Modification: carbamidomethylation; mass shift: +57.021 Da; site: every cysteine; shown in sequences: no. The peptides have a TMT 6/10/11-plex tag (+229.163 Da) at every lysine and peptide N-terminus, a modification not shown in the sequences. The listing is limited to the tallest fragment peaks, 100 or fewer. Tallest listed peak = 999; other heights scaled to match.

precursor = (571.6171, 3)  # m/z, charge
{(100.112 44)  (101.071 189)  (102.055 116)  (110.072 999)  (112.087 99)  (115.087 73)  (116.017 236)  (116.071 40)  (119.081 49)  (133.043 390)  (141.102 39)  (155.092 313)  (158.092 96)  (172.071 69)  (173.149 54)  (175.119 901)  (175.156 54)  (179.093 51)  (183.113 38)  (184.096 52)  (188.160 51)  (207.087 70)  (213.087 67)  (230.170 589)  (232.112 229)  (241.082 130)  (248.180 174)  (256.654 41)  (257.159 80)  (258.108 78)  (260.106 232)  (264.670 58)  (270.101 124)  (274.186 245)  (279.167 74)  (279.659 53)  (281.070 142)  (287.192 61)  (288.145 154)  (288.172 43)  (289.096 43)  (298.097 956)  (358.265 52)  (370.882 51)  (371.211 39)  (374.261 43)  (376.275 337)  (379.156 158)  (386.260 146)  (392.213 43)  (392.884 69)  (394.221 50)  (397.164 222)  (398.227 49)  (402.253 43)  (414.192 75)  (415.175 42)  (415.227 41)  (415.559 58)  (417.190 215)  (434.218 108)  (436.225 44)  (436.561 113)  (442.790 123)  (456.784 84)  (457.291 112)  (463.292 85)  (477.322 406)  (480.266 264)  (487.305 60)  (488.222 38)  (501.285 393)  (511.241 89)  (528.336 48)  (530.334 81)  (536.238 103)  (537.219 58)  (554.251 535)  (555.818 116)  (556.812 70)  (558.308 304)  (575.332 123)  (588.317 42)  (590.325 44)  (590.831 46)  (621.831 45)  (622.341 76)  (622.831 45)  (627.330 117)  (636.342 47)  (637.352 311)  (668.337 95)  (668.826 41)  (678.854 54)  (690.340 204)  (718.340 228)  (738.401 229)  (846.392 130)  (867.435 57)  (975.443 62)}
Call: GVDGCQETCTK - very high
Calculated monoisotopic mass: 1711.8275 Da; Backbone bonds with an ion: 10 of 10; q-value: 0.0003; From protein: Plasma kallikrein (KLKB1, Q2KJ63); Protein positions: 316-326; Species: Bos taurus; Measured neutral mass: 1711.829 Da; Order not fixed by the main ion series: none
Peak assignments:
- immonium Q, 101.07
- immonium E, 102.06
- immonium C(cam), 133.04
- cleaved tag, 230.17
- b1, 287.19
- a2, 358.27
- y1, 376.28
- b2, 386.26
- y2, 477.32
- b3, 501.29
- b4, 558.31
- y3, 637.35
- a5, 690.34
- b5, 718.34
- y4, 738.40
- b6, 846.39
- y5, 867.44
- b7, 975.44

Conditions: The analysed material came from Bos taurus. Conditions of this sample: material: serum. The protease here was trypsin. Run on Q Exactive.